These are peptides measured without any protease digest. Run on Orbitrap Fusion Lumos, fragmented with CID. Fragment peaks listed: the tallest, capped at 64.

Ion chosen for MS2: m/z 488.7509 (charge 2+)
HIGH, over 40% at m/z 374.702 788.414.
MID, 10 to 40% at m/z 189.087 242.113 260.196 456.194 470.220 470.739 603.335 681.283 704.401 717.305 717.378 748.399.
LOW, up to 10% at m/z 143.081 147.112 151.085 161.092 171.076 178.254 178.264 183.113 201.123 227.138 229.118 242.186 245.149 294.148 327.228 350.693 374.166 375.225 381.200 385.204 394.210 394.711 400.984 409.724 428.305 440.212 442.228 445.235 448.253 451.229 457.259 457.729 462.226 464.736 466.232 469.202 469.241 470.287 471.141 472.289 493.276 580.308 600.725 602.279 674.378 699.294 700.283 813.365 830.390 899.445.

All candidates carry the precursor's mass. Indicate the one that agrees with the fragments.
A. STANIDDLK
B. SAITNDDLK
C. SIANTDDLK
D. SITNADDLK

A, namely STANIDDLK. b and y ions with a match: 13 for A, 8 for B, 8 for C and 8 for D.

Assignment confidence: near certain
Fragment annotation:
- 147.112: y1
- 260.196: y2
- 375.225: y3
- 603.335: y5
- 717.378: y6
- 788.414: y7
- 394.711: y7++
- 445.235: y8++
- 189.087: b2
- 374.166: b4
- 602.279: b6
- 717.305: b7
- 830.390: b8
- 242.186: y2-H2O
- 171.076: b2-H2O
- 242.113: b3-H2O
- 469.241: b5-H2O
- 470.220: b5-NH3
- 699.294: b7-H2O
- 700.283: b7-NH3
- 813.365: b8-NH3
- 161.092: a2
- 201.123: internal-ID-CO
- 229.118: internal-ID